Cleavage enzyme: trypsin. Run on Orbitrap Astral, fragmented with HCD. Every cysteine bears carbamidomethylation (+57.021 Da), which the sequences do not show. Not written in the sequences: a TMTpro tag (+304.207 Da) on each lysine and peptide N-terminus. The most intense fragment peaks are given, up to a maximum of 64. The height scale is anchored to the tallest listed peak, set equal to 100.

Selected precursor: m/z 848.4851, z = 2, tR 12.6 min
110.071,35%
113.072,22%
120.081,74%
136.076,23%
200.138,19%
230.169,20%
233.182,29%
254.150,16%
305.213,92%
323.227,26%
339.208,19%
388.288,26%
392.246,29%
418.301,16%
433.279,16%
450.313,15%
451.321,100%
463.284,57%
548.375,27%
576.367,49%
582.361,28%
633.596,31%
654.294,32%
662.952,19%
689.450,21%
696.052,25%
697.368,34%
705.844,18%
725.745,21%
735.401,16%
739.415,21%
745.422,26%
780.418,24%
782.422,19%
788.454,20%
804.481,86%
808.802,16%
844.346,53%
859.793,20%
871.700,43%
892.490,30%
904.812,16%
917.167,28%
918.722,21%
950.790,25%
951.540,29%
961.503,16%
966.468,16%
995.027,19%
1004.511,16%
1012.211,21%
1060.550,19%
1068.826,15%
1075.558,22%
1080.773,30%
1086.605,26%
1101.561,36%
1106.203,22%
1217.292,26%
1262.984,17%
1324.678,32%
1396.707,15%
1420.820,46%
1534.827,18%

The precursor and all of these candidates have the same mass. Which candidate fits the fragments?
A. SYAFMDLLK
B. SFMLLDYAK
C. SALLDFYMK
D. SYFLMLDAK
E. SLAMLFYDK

Which one? C, SALLDFYMK. Matching the b and y ions to the spectrum gives 2 for A, 2 for B, 10 for C, 2 for D and 3 for E.

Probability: 0.99
Ions assigned: imm(F) 120.08, imm(Y) 136.08, intact tag 305.21, b1+ 392.25, y1+ 451.32, b2+ 463.28, a3+ 548.38, b3+ 576.37, y2+ 582.36, b4+ 689.45, y3+ 745.42, b5+ 804.48, y4+ 892.49, b6+ 951.54